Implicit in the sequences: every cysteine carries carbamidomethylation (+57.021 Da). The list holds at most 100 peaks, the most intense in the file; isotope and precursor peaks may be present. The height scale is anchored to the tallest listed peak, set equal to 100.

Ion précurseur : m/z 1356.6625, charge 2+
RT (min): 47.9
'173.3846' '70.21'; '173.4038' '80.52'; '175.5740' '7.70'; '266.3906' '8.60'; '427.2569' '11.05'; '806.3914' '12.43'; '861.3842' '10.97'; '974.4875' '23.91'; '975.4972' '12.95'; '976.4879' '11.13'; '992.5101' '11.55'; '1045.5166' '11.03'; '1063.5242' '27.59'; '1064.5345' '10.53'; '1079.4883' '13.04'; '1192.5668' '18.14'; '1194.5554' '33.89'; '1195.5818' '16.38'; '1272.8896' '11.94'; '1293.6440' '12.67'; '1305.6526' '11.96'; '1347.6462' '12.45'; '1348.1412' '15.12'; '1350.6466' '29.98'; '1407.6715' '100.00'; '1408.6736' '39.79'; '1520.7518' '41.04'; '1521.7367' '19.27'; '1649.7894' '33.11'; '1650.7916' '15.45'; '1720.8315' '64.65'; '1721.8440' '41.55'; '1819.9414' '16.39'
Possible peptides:
- LAEIYDTSVAELGGVMSEDLTEELK | probable
Modifications: none
Elemental formula: C117H190N26O45S
Theoretical neutral mass: 2711.3099 Da
Mass error: +0.2 ppm
Explained intensity: 70%
Bond coverage: 11 of 24
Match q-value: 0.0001
Observed mass: 2711.310 Da
Order not shown by the fragments: L1-I4, Y5-T7, S8-V9, E18-K25
Ion assignments: 1407.6715 = y(13); 1720.8315 = y(16); 1721.8440 = y(16) 13C; 1520.7518 = y(14); 1408.6736 = y(13) 13C; 1194.5554 = y(10); 1649.7894 = b(16); 1350.6466 = y(12); 1063.5242 = b(10); 974.4875 = b(9)-H2O; 1192.5668 = b(11); 1650.7916 = b(16) 13C; 1348.1412 = precursor-H2O^2 13C; 975.4972 = b(9)-H2O 13C; 1293.6440 = y(11); 1347.6462 = precursor-H2O^2; 806.3914 = b(7); 1305.6526 = b(12); 992.5101 = b(9); 976.4879 = y(8); 427.2569 = b(4); 1045.5166 = b(10)-H2O; 1064.5345 = b(10) 13C

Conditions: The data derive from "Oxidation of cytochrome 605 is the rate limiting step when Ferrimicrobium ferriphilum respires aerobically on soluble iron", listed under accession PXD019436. The material is from Ferrimicrobium acidiphilum DSM 19497. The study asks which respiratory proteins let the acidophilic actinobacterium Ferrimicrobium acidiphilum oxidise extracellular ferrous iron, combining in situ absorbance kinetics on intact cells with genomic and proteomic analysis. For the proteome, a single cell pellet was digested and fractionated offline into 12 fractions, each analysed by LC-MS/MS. Conditions of this sample: run type: fraction series; strain: DSM 19497; material: cells; fraction: basic reverse phase fraction 09. Peptides were generated by digestion with trypsin. Instrument: Orbitrap Fusion (fragmentation by HCD).